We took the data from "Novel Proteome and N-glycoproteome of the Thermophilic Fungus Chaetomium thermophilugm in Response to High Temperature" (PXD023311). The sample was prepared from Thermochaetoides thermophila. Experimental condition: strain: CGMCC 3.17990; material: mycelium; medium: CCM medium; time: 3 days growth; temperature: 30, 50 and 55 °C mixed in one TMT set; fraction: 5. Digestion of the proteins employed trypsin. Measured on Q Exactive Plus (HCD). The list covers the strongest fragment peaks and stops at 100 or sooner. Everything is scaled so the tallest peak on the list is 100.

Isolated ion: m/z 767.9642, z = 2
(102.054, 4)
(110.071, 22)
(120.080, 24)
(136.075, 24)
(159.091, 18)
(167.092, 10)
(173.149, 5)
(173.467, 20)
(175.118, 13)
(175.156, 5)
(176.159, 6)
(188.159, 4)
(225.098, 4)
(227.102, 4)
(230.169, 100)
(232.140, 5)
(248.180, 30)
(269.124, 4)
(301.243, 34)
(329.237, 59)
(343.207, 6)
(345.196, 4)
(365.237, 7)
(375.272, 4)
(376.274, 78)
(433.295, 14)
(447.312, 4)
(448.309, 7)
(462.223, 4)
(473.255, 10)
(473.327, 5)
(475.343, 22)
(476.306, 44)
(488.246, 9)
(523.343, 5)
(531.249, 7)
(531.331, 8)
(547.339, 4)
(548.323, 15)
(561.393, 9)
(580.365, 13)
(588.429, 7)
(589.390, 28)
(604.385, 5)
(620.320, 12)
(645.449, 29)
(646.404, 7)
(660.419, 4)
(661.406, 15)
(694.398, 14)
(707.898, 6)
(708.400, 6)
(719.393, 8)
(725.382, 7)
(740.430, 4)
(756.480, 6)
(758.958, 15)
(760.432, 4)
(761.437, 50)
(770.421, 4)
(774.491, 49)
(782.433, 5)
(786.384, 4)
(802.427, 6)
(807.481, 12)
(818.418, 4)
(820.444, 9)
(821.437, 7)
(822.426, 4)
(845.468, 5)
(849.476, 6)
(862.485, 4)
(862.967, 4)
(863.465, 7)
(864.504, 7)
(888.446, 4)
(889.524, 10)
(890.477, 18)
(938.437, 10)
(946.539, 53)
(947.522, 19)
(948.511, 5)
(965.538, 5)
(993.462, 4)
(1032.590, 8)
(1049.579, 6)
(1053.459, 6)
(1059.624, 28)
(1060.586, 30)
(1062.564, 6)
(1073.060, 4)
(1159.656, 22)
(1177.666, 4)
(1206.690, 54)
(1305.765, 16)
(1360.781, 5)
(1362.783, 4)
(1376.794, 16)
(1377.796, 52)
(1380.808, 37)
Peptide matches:
1) (+229.16)-VFLGDEGLVK(+229.16) (confidence 0.99)
Mods: a TMT 6/10/11-plex tag on the N-terminus and a TMT 6/10/11-plex tag on K10; Formula: C66[13C]8H121N13[15N]2O19; Monoisotopic mass: 1533.9172 Da; Share of listed intensity explained: 54%; Bonds covered: 9 of 9; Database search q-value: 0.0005; From protein: THIF-type NAD/FAD binding fold domain-containing protein (CTHT_0014830, G0S1U3); Organism: Chaetomium thermophilum; Measured neutral mass: 1533.914 Da; Order not fixed by the main ion series: none
Matched peaks:
102.05,Imm-E
120.08,Imm-F
230.17,whole tag
301.24,a(1)+
329.24,b(1)+
376.27,y(1)+
448.31,a(2)+
475.34,y(2)+
476.31,b(2)+
561.39,a(3)+
588.43,y(3)+
589.39,b(3)+
645.45,y(4)+
756.48,y(5)-H2O+
758.96,precursor-H2O++
761.44,b(5)+
774.49,y(5)+
862.49,a(6)+
889.52,y(6)+
890.48,b(6)+
946.54,y(7)+
1032.59,a(8)+
1059.62,y(8)+
1060.59,b(8)+
1159.66,b(9)+
1206.69,y(9)+